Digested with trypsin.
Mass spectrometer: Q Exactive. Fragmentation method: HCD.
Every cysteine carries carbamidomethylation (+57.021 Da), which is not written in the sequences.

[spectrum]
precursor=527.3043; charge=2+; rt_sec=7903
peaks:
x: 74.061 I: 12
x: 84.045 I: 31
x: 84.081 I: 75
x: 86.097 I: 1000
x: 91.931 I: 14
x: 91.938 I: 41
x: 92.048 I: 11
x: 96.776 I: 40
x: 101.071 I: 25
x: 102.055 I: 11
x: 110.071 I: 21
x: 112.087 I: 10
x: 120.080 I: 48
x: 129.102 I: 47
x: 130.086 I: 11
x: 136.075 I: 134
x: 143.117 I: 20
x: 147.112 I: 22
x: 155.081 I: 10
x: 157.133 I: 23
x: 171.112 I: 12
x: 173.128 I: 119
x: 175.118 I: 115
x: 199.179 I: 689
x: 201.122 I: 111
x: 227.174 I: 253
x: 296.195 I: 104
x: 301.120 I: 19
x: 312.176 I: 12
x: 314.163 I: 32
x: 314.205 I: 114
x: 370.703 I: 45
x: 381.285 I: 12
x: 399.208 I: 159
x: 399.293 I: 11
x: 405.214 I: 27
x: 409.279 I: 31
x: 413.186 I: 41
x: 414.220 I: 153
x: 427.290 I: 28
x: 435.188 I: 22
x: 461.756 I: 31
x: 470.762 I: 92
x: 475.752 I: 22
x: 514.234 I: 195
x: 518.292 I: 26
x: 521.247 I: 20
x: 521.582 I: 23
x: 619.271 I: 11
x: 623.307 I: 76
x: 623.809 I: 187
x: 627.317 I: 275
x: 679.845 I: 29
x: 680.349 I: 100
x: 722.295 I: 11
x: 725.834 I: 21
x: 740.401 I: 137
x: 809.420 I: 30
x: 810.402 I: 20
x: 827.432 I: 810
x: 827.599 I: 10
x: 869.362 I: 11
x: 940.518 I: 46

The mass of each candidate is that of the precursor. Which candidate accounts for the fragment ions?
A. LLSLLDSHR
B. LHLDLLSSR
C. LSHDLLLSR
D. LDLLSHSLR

A fits best. The b and y ion matches total 15 for A, 3 for B, 4 for C and 3 for D.

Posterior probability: 99%
Fragment ions:
m/z 86.097: immonium L/I
m/z 110.071: immonium H
m/z 112.087: immonium R-NH3
m/z 173.128: internal-LS-CO
m/z 175.118: y1
m/z 199.179: a2
m/z 201.122: internal-LS
m/z 227.174: b2
m/z 296.195: b3-H2O
m/z 312.176: y2
m/z 314.163: y5++
m/z 314.205: b3
m/z 370.703: y6++
m/z 399.208: y3
m/z 399.293: a4
m/z 405.214: y7-H2O++
m/z 409.279: b4-H2O
m/z 414.220: y7++
m/z 427.290: b4
m/z 461.756: y8-H2O++
m/z 470.762: y8++
m/z 514.234: y4
m/z 627.317: y5
m/z 740.401: y6
m/z 809.420: y7-H2O
m/z 810.402: y7-NH3
m/z 827.432: y7
m/z 940.518: y8